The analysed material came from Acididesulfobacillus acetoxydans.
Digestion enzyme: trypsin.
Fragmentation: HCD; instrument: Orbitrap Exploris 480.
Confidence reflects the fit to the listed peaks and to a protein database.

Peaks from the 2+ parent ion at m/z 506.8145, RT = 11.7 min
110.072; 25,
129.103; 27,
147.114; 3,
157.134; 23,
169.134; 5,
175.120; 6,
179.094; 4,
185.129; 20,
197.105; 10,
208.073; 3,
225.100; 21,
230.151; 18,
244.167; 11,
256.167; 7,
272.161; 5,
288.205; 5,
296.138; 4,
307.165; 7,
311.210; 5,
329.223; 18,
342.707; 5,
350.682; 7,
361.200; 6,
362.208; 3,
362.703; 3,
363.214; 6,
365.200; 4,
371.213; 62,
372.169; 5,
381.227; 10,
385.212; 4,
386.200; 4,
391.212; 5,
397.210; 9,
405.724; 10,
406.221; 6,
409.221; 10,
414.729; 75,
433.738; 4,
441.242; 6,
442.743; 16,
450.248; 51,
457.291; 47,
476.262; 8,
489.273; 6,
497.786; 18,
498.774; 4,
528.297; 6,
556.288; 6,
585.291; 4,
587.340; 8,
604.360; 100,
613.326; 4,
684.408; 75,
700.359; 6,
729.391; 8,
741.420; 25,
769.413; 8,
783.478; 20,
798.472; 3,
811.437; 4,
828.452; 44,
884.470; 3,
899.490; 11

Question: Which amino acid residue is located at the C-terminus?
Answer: Arginine (R).

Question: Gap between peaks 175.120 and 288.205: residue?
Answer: The separation is 113.085, consistent with leucine or isoleucine (L/I) at residue mass 113.084.

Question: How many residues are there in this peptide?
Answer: It has 9 residues.

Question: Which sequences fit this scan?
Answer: TKVPVAEIR (highly likely)

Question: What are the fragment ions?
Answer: 684.408 y6, 783.478 y7, 230.151 b2, 329.223 b3, 363.214 b7^2, 175.120 y1, 342.707 y6^2, 311.210 b3-H2O, 288.205 y2

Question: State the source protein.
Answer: Tyrosine--tRNA ligase (tyrS, A0A8S0XV30), residues 325 to 333 (other genes whose proteins hold it: 1).

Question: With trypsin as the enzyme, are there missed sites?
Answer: Total missed: 1 (after K2).

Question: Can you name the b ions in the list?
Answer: b2, b3 and b7.